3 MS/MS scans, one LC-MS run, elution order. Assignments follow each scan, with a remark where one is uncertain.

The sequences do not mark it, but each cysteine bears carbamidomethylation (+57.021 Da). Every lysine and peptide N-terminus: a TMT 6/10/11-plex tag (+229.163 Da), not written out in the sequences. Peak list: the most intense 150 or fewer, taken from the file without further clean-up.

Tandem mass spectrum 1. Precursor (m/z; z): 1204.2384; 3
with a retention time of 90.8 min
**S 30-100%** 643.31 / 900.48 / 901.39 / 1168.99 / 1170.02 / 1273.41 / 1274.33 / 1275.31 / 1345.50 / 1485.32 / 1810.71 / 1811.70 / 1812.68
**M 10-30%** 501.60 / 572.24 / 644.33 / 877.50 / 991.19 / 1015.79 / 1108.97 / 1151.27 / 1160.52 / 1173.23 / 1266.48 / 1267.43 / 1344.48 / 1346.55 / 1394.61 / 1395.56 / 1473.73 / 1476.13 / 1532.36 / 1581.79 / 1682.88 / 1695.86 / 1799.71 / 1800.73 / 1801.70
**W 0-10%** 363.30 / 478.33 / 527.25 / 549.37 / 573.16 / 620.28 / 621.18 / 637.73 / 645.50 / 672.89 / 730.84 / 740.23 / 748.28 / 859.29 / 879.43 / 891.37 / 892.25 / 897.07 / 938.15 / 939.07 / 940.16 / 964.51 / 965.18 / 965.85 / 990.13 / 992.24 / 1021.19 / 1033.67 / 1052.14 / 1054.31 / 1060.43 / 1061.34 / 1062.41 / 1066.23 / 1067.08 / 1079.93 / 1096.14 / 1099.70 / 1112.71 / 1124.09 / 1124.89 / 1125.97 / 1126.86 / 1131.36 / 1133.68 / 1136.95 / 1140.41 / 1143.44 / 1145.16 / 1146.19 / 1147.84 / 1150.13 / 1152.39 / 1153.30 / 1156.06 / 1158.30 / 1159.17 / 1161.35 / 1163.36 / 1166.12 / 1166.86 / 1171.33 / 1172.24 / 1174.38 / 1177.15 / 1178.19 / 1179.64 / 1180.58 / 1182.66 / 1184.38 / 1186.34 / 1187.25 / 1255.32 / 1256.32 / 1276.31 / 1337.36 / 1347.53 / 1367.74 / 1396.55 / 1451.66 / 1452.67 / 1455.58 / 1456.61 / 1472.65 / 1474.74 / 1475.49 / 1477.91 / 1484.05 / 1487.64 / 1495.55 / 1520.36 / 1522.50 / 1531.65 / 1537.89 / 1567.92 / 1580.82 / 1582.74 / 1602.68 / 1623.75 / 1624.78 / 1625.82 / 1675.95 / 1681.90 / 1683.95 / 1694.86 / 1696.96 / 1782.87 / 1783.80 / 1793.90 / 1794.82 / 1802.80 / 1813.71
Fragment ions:
m/z 620.28: y6
m/z 748.28: y7 +Q
m/z 877.50: y8 +E
m/z 1061.34: y10 +AL
m/z 1273.41: y12 +PD
m/z 1344.48: y13 +A
m/z 1472.65: y14 +Q
m/z 1799.71: y17 +PTE
m/z 900.48: y17^2+
m/z 1015.79: y19^2+ +TE
m/z 1079.93: y20^2+ +E
m/z 1108.97: y21^2+ +G
m/z 572.24: b4
m/z 643.31: b5 +A
m/z 740.23: b6 +P
m/z 1266.48: b11
m/z 1394.61: b12 +Q
m/z 1451.66: b13 +G
m/z 1580.82: b14 +E
m/z 1681.90: b15 +T
m/z 1810.71: b16 +E
m/z 1168.99: b21^2+
m/z 859.29: y8-18
m/z 573.16: b4 13C
m/z 621.18: y6 13C
m/z 644.33: b5 13C
m/z 1062.41: y10 13C
m/z 1267.43: b11 13C
m/z 1274.33: y12 13C
m/z 1395.56: b12 13C
m/z 1452.67: b13 13C
m/z 1682.88: b15 13C
m/z 1811.70: b16 13C
Peptide: AAEAAPPTQEAQGETEPTEQAPDALEQAADTSR isolated at M+1
Estimated confidence: 85%
Share of listed intensity explained: 45%

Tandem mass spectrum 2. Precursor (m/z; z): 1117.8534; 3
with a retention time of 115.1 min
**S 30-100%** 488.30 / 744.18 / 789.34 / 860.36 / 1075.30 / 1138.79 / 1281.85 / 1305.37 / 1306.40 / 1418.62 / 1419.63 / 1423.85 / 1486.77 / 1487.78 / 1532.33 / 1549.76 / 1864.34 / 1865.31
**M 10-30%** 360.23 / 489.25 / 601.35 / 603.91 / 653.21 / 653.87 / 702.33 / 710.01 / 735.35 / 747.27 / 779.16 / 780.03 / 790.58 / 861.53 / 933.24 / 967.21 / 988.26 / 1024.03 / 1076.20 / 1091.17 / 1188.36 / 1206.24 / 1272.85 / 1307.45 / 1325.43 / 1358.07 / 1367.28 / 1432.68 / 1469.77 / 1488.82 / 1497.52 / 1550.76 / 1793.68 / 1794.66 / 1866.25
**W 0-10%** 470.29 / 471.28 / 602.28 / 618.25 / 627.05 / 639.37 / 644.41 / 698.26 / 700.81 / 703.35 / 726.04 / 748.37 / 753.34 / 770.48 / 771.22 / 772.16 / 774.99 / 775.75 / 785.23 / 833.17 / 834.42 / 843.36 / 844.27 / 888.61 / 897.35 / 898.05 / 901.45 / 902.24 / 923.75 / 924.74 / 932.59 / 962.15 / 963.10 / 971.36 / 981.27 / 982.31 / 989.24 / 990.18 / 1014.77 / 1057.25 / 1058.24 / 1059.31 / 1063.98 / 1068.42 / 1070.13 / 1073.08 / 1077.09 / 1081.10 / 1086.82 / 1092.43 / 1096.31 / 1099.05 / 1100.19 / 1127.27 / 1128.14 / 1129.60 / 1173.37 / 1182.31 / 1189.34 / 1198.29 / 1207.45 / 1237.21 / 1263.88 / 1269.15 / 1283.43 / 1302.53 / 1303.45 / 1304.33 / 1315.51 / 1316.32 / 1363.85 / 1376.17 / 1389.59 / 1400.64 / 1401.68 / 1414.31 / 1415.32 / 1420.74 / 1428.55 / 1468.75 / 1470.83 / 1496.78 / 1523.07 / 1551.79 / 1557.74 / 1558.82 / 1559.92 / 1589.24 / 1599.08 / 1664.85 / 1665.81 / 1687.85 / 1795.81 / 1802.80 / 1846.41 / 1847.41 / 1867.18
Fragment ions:
m/z 360.23: y3 +ANR
m/z 488.30: y4 +Q
m/z 601.35: y5 +L
m/z 702.33: y6 +T
m/z 789.34: y7 +S
m/z 860.36: y8 +A
m/z 988.26: y9 +Q
m/z 1075.30: y10 +S
m/z 744.18: y14^2+
m/z 1558.82: y15 +A
m/z 780.03: y15^2+
m/z 1687.85: y16 +E
m/z 1802.80: y17 +D
m/z 967.21: y18^2+ +M
m/z 1024.03: y19^2+ +L
m/z 618.25: b4
m/z 747.27: b5 +E
m/z 834.42: b6 +S
m/z 1206.24: b9 +QED
m/z 603.91: b9^2+
m/z 1305.37: b10 +V
m/z 1418.62: b11 +L
m/z 710.01: b11^2+
m/z 1549.76: b12 +M
m/z 1793.68: b14 +DE
m/z 897.35: b14^2+
m/z 933.24: b15^2+ +A
m/z 1138.79: b19^2+
m/z 1281.85: b22^2+ +SQA
m/z 1325.43: b23^2+ +S
m/z 1432.68: b25^2+ +TL
m/z 1532.33: b27^2+ +QA
m/z 735.35: y14-18^2+
m/z 1400.64: b11-18
m/z 1423.85: b25-18^2+
m/z 1188.36: b9-18 or y11
m/z 1367.28: b24-18^2+ or y25^2+
m/z 489.25: y4 13C
m/z 602.28: y5 13C
m/z 703.35: y6 13C
m/z 748.37: b5 13C
m/z 861.53: y8 13C
m/z 989.24: y9 13C
m/z 1076.20: y10 13C
m/z 1306.40: b10 13C
m/z 1401.68: b11-18 13C
m/z 1419.63: b11 13C
m/z 1550.76: b12 13C
m/z 1559.92: y15 13C
m/z 1794.66: b14 13C
Peptide: SGEDESQEDVLMDEAPSN[+0.9840]LSQASTLQANR
Estimated confidence: 80%

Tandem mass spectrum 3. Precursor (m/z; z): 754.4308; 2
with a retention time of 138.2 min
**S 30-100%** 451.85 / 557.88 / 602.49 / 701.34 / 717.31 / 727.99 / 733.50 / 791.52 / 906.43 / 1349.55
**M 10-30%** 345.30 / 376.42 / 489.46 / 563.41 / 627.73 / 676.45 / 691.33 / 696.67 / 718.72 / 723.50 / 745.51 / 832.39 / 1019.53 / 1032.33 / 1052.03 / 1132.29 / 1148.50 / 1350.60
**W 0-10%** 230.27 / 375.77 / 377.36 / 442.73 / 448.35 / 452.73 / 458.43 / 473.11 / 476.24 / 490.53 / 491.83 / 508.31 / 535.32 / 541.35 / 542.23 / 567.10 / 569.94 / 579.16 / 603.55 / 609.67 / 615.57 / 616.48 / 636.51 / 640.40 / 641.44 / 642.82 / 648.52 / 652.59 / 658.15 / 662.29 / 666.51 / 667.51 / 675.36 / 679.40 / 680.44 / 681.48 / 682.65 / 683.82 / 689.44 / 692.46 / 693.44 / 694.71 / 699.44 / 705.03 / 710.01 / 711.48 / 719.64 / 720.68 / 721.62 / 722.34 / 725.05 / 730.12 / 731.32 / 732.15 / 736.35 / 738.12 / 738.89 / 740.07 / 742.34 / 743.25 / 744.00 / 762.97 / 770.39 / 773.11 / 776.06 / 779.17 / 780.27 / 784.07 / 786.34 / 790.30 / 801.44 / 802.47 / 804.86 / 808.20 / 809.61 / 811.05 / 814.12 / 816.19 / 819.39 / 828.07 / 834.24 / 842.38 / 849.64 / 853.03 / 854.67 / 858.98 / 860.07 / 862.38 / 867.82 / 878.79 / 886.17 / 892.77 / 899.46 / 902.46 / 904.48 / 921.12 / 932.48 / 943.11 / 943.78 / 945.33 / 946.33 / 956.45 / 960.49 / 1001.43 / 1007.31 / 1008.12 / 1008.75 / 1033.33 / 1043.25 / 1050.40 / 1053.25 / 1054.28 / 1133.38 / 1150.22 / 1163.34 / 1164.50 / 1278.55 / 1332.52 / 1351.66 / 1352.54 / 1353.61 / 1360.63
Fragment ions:
m/z 376.42: y1 +K
m/z 489.46: y2 +I
m/z 602.49: y3 +I
m/z 717.31: y4 +D
m/z 832.39: y5 +D
m/z 345.30: b1 +D
m/z 476.24: b2 +M
m/z 563.41: b3 +S
m/z 676.45: b4 +L
m/z 791.52: b5 +D
m/z 906.43: b6 +D
m/z 1019.53: b7 +I
m/z 448.35: a2
m/z 535.32: a3
m/z 745.51: p-18^2+
m/z 377.36: y1 13C
m/z 490.53: y2 13C
m/z 603.55: y3 13C
Peptide: DMSLDDIIK
Estimated confidence: 90%
Share of listed intensity explained: 27%

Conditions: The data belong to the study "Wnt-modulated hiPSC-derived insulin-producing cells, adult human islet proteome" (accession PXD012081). Sample from Homo sapiens. The study tests whether modulating Wnt signalling (WNT3A, WNT4, WNT5A, WNT5B, WNT5A plus WNT5B, or the tankyrase inhibitor G007-LK) helps hiPSC-derived stage 7 insulin-producing cells mature toward adult human islets. Cells from three hiPSC lines at stages S6, S7 day 7, S7 day 14 and Wnt-modulated S7 cells, together with pooled adult human islets, were compared by TMT 11-plex global proteomics. Each LC-MS run is one basic-pH fraction of a multiplexed pool, so each run holds all conditions. Sample conditions: run type: fraction series; material: hiPSC-derived pancreatic endocrine cells and adult pancreatic islets (mixed in TMT pool); extract: basic pH reversed-phase peptide fraction. The proteins had been digested by trypsin. Instrument: Orbitrap Fusion (fragmentation by CID). Fragment masses are of low resolution, good to about 0.5 m/z.